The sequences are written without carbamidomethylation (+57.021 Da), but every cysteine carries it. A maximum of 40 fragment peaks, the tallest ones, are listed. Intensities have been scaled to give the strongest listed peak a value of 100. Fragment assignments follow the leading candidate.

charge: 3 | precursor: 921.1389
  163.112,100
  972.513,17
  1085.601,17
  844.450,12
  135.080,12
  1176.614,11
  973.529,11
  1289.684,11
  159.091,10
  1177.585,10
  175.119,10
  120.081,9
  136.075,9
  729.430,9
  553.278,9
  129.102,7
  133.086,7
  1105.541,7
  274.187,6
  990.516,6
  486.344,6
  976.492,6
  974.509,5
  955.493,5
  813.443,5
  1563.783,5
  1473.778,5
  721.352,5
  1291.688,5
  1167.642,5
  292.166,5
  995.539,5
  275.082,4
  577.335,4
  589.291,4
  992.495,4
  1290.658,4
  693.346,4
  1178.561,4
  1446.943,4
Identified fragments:
m/z 175.119: y1 +R
m/z 274.187: y2 +V
m/z 486.344: y4 +LV
m/z 729.430: y6 +QD
m/z 844.450: y7 +D
m/z 972.513: y8 +Q
m/z 1085.601: y9 +L
m/z 813.443: b7
m/z 976.492: b8 +Y
m/z 1105.541: b9 +E
m/z 553.278: b9++
m/z 1289.684: b11 +AI
m/z 955.493: y8-NH3
m/z 136.075: Imm-Y
Rank 1: SDLRPMLYEAICNLLQDQDLVVR (prob. 90%)
Modified residues: only the fixed ones
Mass error: +0.4 ppm
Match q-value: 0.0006
From protein: Importin-11 (IPO11, Q9UI26)
Species: Homo sapiens
Observed mass: 2760.395 Da
Residues whose order the peaks leave open: S1-L7, A10-I11, C12-L14, Q18-D19, L20-V21

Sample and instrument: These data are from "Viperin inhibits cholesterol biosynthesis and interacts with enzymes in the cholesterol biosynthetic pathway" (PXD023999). In terms of species, the sample is from Homo sapiens. The sample: strain: HEK293T; material: cells; genotype: 3x-FLAG-viperin overexpression; treatment: anti-FLAG pull-down; extract: anti-FLAG immunoprecipitation. Protein digestion was performed with trypsin. Instrument: Orbitrap Fusion, HCD.